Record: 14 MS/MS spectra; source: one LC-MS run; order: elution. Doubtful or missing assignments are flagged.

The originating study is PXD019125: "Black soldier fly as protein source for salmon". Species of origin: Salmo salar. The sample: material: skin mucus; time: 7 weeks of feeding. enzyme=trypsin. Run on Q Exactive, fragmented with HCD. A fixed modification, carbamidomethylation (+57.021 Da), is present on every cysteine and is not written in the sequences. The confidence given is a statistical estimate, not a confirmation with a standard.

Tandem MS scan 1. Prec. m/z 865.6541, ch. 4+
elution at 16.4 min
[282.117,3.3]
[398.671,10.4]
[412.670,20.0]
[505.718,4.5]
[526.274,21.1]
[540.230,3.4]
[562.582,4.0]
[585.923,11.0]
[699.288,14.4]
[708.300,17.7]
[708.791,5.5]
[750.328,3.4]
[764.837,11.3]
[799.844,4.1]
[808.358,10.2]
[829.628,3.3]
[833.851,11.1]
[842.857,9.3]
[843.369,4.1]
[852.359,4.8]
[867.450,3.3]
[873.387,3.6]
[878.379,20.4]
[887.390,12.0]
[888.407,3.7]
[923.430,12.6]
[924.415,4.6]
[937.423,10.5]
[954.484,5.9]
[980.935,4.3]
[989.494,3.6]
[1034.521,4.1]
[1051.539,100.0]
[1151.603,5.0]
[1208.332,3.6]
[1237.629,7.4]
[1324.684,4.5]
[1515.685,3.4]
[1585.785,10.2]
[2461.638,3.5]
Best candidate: SGHGSSSSHVSSSSSGLSSAVSSSSSVPSSSTSTTRK picked at isotope +2
Confidence in the match: 90%
Competing matches: none
Elemental formula: C134H225N45O62 | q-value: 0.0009 | Neutral mass: 3458.587 Da (M+2 peak)
Assigned peaks:
m/z 867.450: y8
m/z 954.484: y9
m/z 1051.539: y10
m/z 526.274: y10 2+
m/z 1237.629: y12
m/z 1324.684: y13
m/z 1585.785: y16
m/z 282.117: b3
m/z 412.670: b9 2+
m/z 505.718: b11 2+
m/z 708.300: b16 2+
m/z 764.837: b17 2+
m/z 808.358: b18 2+
m/z 887.390: b20 2+
m/z 1034.521: y10-NH3
m/z 540.230: b12-H2O 2+
m/z 699.288: b16-H2O 2+
m/z 842.857: b19-H2O 2+
m/z 878.379: b20-H2O 2+

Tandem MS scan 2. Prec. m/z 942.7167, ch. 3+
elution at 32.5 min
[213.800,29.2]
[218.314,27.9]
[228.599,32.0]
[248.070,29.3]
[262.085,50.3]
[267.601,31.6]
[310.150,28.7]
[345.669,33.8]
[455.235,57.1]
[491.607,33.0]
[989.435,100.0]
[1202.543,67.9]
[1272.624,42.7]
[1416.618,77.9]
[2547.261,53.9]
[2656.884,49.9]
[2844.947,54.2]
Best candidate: CTCTMTGVSCSYDVNVCTCLHNGK picked at isotope +2
Confidence in the match: 60%
Competing matches: other 40%
Neutral mass: 2825.128 Da (M+2 peak)
Assigned peaks:
m/z 455.235: y4
m/z 989.435: y8
m/z 1202.543: y10
m/z 1416.618: y12
m/z 262.085: b2
m/z 248.070: int SC

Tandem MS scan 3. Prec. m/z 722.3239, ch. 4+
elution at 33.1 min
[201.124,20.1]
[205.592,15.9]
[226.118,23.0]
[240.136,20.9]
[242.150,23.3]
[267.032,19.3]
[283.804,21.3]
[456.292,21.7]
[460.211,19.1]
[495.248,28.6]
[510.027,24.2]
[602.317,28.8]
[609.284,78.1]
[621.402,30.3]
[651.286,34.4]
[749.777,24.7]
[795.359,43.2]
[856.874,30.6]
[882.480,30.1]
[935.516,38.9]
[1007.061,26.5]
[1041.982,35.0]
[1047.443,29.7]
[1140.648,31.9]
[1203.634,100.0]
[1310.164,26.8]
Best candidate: M[+15.9949]YLHNDGNLVVEKDGEEMWNSSSSK picked at isotope +1
Confidence in the match: 55%
Competing matches: other 45%
Neutral mass: 2885.266 Da (M+1 peak)
Assigned peaks:
m/z 495.248: y5
m/z 609.284: y6
m/z 795.359: y7
m/z 856.874: y15 2+

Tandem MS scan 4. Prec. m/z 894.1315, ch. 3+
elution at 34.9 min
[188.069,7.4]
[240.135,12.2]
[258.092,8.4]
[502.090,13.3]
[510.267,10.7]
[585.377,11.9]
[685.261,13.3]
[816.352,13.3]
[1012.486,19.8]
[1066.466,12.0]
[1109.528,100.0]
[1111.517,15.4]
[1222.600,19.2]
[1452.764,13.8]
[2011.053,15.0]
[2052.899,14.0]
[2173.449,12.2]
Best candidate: EKNYPKQTQIQVLPCGGETTLFK picked at isotope +1
Confidence in the match: 60%
Competing matches: other 40%
Neutral mass: 2679.373 Da (M+1 peak)
Assigned peaks:
m/z 1012.486: y9
m/z 1109.528: y10
m/z 1222.600: y11
m/z 240.135: b2-H2O
m/z 258.092: int PC

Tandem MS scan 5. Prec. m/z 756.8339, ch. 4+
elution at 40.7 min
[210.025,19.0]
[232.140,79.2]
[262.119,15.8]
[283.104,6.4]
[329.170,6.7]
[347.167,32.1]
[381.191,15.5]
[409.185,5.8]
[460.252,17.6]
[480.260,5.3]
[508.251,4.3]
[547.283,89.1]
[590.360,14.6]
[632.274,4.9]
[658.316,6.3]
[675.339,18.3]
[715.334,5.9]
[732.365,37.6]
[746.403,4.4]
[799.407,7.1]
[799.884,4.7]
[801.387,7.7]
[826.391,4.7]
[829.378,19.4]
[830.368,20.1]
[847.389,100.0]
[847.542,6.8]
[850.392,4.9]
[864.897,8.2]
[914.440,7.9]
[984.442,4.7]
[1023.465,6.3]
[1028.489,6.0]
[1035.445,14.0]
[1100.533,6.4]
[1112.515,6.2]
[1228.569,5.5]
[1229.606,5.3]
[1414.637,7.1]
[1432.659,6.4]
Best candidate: GFGFVKYDNAEDAKDAMEGMN[+0.9840]GQSLDGR picked at isotope +1
Confidence in the match: 90%
Competing matches: none
Elemental formula: C127H191N35O47S2 | Neutral mass: 3023.306 Da (M+1 peak)
Assigned peaks:
m/z 232.140: y2
m/z 347.167: y3
m/z 460.252: y4
m/z 547.283: y5
m/z 675.339: y6
m/z 732.365: y7
m/z 847.389: y8
m/z 1035.445: y10
m/z 262.119: b3
m/z 409.185: b4
m/z 508.251: b5
m/z 799.407: b7
m/z 914.440: b8
m/z 1028.489: b9
m/z 1228.569: b11
m/z 1414.637: b13
m/z 829.378: b15 2+
m/z 864.897: b16 2+
m/z 1023.465: b19 2+
m/z 658.316: y6-NH3
m/z 329.170: y6-H2O 2+
m/z 715.334: y7-NH3
m/z 830.368: y8-NH3
m/z 381.191: a4
m/z 480.260: a5

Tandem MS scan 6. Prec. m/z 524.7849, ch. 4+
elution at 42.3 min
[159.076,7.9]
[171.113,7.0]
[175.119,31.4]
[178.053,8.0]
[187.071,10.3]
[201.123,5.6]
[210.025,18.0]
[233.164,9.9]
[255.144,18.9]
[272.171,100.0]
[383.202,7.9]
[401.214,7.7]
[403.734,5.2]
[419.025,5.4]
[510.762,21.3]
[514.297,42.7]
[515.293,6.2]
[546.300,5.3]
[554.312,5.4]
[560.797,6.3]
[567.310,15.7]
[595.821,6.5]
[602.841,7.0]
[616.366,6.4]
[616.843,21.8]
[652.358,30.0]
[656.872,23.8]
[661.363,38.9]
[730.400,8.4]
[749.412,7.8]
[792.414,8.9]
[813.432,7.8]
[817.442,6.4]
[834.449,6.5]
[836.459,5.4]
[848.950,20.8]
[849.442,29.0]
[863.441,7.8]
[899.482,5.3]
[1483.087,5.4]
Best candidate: LGEVAEQHRLVAMFLEPR picked at isotope +1
Confidence in the match: 99%
Competing matches: none
Elemental formula: C93H151N27O26S | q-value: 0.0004 | Neutral mass: 2095.110 Da (M+1 peak)
Assigned peaks:
m/z 175.119: y1
m/z 272.171: y2
m/z 401.214: y3
m/z 514.297: y4
m/z 661.363: y5
m/z 792.414: y6
m/z 863.441: y7
m/z 813.432: y13 2+
m/z 848.950: y14 2+
m/z 171.113: b2
m/z 510.762: b9 2+
m/z 567.310: b10 2+
m/z 616.843: b11 2+
m/z 652.358: b12 2+
m/z 255.144: y2-NH3
m/z 383.202: y3-H2O
m/z 159.076: int GE-CO
m/z 187.071: int GE

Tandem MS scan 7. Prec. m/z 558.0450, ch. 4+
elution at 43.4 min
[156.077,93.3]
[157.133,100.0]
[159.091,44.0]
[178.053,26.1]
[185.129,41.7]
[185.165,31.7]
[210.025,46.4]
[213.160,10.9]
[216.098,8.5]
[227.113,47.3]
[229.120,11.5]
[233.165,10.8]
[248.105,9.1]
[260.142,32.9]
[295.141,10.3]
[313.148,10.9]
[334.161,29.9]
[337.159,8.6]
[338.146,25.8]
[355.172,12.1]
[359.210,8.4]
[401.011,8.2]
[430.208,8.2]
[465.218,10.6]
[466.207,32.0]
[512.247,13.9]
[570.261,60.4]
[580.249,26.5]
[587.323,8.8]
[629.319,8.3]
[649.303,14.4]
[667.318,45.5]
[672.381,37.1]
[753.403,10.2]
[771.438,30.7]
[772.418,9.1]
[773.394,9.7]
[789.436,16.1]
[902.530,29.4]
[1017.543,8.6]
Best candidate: AIMKVEVWDKLFTPSQQAH picked at isotope +1
Confidence in the match: 90%
Competing matches: none
Elemental formula: C102H158N26O28S | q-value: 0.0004 | Neutral mass: 2228.151 Da (M+1 peak)
Assigned peaks:
m/z 156.077: y1
m/z 227.113: y2
m/z 355.172: y3
m/z 570.261: y5
m/z 667.318: y6
m/z 334.161: y6 2+
m/z 185.129: b2
m/z 672.381: b6
m/z 771.438: b7
m/z 337.159: y3-H2O
m/z 338.146: y3-NH3
m/z 465.218: y4-H2O
m/z 466.207: y4-NH3
m/z 649.303: y6-H2O
m/z 772.418: b13-H2O 2+
m/z 157.133: a2
m/z 216.098: int SQ
m/z 229.120: int VE
m/z 260.142: int MK
m/z 295.141: int PSQ-H2O
m/z 313.148: int PSQ
m/z 359.210: int MKV
m/z 430.208: int WDK
m/z 512.247: int PSQQA
m/z 159.091: immonium W

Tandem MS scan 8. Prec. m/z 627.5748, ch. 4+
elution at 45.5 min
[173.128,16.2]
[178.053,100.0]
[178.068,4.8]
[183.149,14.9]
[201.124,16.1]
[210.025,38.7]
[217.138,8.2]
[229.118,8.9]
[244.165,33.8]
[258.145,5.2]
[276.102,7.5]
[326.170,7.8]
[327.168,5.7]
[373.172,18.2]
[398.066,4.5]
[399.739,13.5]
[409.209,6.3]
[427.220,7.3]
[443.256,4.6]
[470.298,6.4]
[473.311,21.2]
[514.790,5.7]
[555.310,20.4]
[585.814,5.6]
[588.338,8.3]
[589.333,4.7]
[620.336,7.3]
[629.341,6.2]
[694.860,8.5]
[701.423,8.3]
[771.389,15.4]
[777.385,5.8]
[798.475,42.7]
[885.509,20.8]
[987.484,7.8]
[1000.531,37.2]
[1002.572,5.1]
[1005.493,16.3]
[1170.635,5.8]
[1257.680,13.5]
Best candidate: VEKLADDFSLMSGLDSPLDTKPK picked at isotope +1
Confidence in the match: 99%
Competing matches: none
Elemental formula: C110H180N26O38S | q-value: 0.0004 | Neutral mass: 2506.270 Da (M+1 peak)
Assigned peaks:
m/z 244.165: y2
m/z 473.311: y4
m/z 588.338: y5
m/z 701.423: y6
m/z 798.475: y7
m/z 399.739: y7 2+
m/z 885.509: y8
m/z 443.256: y8 2+
m/z 1000.531: y9
m/z 1170.635: y11
m/z 585.814: y11 2+
m/z 1257.680: y12
m/z 629.341: y12 2+
m/z 694.860: y13 2+
m/z 229.118: b2
m/z 470.298: b4
m/z 771.389: b7
m/z 1005.493: b9
m/z 620.336: y12-H2O 2+
m/z 987.484: b9-H2O
m/z 201.124: a2
m/z 258.145: int EK
m/z 276.102: int MSG
m/z 326.170: int PLD
m/z 373.172: int SGLD
m/z 427.220: int PLDT

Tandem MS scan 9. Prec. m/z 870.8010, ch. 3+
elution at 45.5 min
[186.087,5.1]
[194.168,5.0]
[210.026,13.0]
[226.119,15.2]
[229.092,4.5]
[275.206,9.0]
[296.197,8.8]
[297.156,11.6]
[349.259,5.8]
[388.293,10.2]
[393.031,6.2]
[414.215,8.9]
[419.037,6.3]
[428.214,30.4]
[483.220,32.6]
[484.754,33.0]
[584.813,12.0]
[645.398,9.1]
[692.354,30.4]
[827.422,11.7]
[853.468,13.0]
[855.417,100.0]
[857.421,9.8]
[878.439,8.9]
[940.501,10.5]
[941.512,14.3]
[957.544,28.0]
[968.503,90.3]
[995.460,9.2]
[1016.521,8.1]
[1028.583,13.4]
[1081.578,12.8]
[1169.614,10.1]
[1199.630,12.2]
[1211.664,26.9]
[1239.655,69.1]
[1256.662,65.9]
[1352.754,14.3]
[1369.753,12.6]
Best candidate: MRYVAAYLLSALGGNASPQAADIKK picked at isotope +2
Confidence in the match: 99%
Competing matches: none
Elemental formula: C116H190N32O34S | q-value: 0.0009 | Neutral mass: 2609.381 Da (M+2 peak)
Assigned peaks:
m/z 275.206: y2
m/z 388.293: y3
m/z 645.398: y6
m/z 957.544: y9
m/z 1028.583: y10
m/z 1199.630: y12
m/z 1256.662: y13
m/z 1369.753: y14
m/z 692.354: b6
m/z 855.417: b7
m/z 428.214: b7 2+
m/z 968.503: b8
m/z 484.754: b8 2+
m/z 1081.578: b9
m/z 584.813: b10 2+
m/z 1239.655: b11
m/z 1352.754: b12
m/z 853.468: y8-NH3
m/z 940.501: y9-NH3
m/z 827.422: a7
m/z 1211.664: a11
m/z 186.087: int NA
m/z 226.119: int PQ
m/z 229.092: int GGN
m/z 297.156: int PQA
m/z 483.220: int PQAAD
m/z 941.512: y9-NH3 M+1

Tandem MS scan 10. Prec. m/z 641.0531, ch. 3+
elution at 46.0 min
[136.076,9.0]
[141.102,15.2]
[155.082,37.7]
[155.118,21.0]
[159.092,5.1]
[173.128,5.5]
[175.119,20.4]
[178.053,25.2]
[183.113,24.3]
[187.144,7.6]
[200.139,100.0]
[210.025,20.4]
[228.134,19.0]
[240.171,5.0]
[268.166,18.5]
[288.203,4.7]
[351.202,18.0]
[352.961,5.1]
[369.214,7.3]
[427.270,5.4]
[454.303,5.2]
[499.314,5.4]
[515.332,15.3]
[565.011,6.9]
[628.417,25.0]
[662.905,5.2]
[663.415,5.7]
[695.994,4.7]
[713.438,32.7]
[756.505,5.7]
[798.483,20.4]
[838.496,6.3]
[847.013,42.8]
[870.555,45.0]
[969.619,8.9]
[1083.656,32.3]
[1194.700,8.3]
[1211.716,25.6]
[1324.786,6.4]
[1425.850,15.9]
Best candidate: NIPGITLQNVNKLNLLR picked at isotope +1
Confidence in the match: 99%
Competing matches: none
Elemental formula: C85H150N26O24 | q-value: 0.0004 | Neutral mass: 1920.137 Da (M+1 peak)
Assigned peaks:
m/z 175.119: y1
m/z 288.203: y2
m/z 515.332: y4
m/z 628.417: y5
m/z 756.505: y6
m/z 870.555: y7
m/z 969.619: y8
m/z 1083.656: y9
m/z 1211.716: y10
m/z 1324.786: y11
m/z 662.905: y11 2+
m/z 1425.850: y12
m/z 713.438: y12 2+
m/z 798.483: y14 2+
m/z 847.013: y15 2+
m/z 565.011: y15 3+
m/z 228.134: b2
m/z 427.270: y7-NH3 2+
m/z 1194.700: y10-NH3
m/z 838.496: y15-NH3 2+
m/z 200.139: a2
m/z 155.082: int PG
m/z 268.166: int IPG
m/z 369.214: int PGIT
m/z 454.303: int LNLL

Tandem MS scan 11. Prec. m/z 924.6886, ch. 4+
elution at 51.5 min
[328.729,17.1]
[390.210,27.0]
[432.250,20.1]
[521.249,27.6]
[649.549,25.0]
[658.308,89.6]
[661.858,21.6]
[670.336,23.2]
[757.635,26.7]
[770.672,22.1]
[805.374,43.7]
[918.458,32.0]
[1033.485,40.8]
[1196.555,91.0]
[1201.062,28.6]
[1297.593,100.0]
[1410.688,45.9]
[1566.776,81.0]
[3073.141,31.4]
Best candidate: TTKTEVCSFTKDDDTATGAVGVLTYDLFHMQSR picked at isotope +1
Confidence in the match: 90%
Competing matches: none
Elemental formula: C158H248N42O56S2 | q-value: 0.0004 | Neutral mass: 3694.725 Da (M+1 peak)
Assigned peaks:
m/z 390.210: y3
m/z 521.249: y4
m/z 658.308: y5
m/z 805.374: y6
m/z 918.458: y7
m/z 1033.485: y8
m/z 1196.555: y9
m/z 1297.593: y10
m/z 1410.688: y11
m/z 1566.776: y13
m/z 432.250: b4

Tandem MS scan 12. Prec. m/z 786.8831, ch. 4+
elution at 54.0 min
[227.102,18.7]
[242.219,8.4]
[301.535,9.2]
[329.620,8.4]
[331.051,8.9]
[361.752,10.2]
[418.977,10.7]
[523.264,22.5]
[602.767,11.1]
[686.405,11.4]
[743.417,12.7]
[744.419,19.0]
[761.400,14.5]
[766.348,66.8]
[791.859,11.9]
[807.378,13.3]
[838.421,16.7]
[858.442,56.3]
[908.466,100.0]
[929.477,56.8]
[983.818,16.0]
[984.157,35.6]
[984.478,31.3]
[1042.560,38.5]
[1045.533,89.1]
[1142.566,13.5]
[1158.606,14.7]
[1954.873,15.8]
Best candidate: GHPEFSTNRQQDAQEFLLHFINMVER picked at isotope +1
Confidence in the match: 55%
Competing matches: other 45%
Neutral mass: 3143.503 Da (M+1 peak)
Assigned peaks:
m/z 761.400: y6
m/z 908.466: y7
m/z 1045.533: y8
m/z 523.264: y8 2+
m/z 1158.606: y9
m/z 838.421: y13 2+
m/z 983.818: y24 3+
m/z 984.157: y24 3+ M+1

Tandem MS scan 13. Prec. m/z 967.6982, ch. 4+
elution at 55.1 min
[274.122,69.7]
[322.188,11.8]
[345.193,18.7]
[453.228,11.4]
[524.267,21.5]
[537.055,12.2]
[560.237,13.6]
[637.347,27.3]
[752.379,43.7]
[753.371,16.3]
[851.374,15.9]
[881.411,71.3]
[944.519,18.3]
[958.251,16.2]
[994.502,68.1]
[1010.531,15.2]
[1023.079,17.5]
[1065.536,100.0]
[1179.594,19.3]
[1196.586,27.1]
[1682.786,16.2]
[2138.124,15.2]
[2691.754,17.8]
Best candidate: MAAVSESNINLAGSHCGVSIGEDGPSQMALEDIAMFR picked at isotope +3
Confidence in the match: 80%
Competing matches: other 20%
Neutral mass: 3866.764 Da (M+3 peak)
Assigned peaks:
m/z 322.188: y2
m/z 453.228: y3
m/z 524.267: y4
m/z 637.347: y5
m/z 752.379: y6
m/z 881.411: y7
m/z 994.502: y8
m/z 1065.536: y9
m/z 1196.586: y10
m/z 274.122: b3

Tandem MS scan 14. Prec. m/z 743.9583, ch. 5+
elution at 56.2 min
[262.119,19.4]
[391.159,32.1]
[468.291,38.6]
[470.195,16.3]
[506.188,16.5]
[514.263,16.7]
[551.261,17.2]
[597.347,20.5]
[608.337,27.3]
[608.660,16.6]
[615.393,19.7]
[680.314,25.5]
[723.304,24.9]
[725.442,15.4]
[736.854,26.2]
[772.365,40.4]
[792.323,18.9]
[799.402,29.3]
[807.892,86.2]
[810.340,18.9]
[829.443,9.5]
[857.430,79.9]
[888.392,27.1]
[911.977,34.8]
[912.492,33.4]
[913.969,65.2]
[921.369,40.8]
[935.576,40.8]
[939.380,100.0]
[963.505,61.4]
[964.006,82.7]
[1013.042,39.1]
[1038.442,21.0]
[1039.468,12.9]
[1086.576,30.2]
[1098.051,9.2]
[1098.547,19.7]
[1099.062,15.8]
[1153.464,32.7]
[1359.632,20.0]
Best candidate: ALDHNGDSEVDFNEFVVLVAALTCACHDRSPKK picked at isotope +1
Confidence in the match: 95%
Competing matches: none
Elemental formula: C159H248N46O53S2 | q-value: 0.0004 | Neutral mass: 3714.755 Da (M+1 peak)
Assigned peaks:
m/z 615.393: y5
m/z 514.263: y8 2+
m/z 1098.547: y9
m/z 1359.632: y11
m/z 680.314: y11 2+
m/z 736.854: y12 2+
m/z 772.365: y13 2+
m/z 807.892: y14 2+
m/z 857.430: y15 2+
m/z 913.969: y16 2+
m/z 963.505: y17 2+
m/z 1013.042: y18 2+
m/z 1086.576: y19 2+
m/z 551.261: b5
m/z 723.304: b7
m/z 810.340: b8
m/z 939.380: b9
m/z 470.195: b9 2+
m/z 1038.442: b10
m/z 1153.464: b11
m/z 792.323: b8-H2O
m/z 921.369: b9-H2O
m/z 262.119: int FN
m/z 391.159: int FNE
m/z 506.188: int DFNE
m/z 964.006: y17 2+ M+1